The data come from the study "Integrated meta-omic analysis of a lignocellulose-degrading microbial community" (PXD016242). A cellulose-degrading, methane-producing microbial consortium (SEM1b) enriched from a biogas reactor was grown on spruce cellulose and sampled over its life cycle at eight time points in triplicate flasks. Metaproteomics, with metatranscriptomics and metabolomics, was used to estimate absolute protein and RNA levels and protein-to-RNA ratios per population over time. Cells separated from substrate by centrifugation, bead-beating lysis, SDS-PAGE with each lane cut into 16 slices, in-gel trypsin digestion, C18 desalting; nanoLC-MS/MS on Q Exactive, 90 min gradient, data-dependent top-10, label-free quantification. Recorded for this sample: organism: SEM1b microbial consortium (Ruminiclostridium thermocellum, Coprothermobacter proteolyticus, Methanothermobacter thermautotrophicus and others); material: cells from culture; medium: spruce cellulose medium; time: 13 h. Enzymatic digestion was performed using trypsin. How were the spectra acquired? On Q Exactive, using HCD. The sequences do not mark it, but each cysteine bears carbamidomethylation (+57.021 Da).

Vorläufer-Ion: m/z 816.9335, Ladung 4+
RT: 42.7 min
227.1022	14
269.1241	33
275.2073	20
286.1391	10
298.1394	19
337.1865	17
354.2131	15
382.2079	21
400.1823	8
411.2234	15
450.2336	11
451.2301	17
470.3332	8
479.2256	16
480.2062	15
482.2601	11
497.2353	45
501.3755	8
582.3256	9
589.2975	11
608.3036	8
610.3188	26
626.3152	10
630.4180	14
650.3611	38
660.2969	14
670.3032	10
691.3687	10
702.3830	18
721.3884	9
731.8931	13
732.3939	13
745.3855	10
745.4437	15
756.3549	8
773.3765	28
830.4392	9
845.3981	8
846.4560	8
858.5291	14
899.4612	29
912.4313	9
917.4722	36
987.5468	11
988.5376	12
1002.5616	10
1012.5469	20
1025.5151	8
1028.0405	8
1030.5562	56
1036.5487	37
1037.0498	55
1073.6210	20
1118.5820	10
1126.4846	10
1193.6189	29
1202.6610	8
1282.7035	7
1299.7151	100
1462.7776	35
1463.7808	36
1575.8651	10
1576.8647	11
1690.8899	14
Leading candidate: KYPAELAGSLYPNGIDIYPESQLDELIKK (prob. 99%)
Molecular formula: C150H234N34O47
Mass error: +2.6 ppm
Matched intensity: 77%
Backbone bonds with an ion: 17 of 28
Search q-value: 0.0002
Species: Coprothermobacter proteolyticus
Neutral mass: 3263.705 Da
Residues the ladder does not order: K1-E5, A7-G8, P12-I15, S21-Q22
Fragment annotation: internal-PE at 227.1022 | internal-PNG at 269.1241 | y2 at 275.2073 | internal-GID at 286.1391 | internal-PAE at 298.1394 | internal-PNGI at 382.2079 | internal-NGID at 400.1823 | internal-PAEL at 411.2234 | b9-H2O++ at 450.2336 | internal-PAELA at 482.2601 | internal-PNGID at 497.2353 | y4 at 501.3755 | b5 at 589.2975 | internal-PNGIDI at 610.3188 | y5 at 630.4180 | y11++ at 650.3611 | internal-PESQLD at 670.3032 | y18+++ at 691.3687 | b6 at 702.3830 | y12++ at 731.8931 | y12++ M+1 at 732.3939 | y6 at 745.4437 | b8 at 830.4392 | y7 at 858.5291 | b9-H2O at 899.4612 | b9 at 917.4722 | a10 at 1002.5616 | b10-H2O at 1012.5469 | y18-NH3++ at 1028.0405 | b10 at 1030.5562 | y18++ at 1036.5487 | y18++ M+1 at 1037.0498 | y9 at 1073.6210 | b11 at 1193.6189 | y10 at 1202.6610 | y11 at 1299.7151 | y12 at 1462.7776 | y12 M+1 at 1463.7808 | y13 at 1575.8651 | y13 M+1 at 1576.8647 | y14 at 1690.8899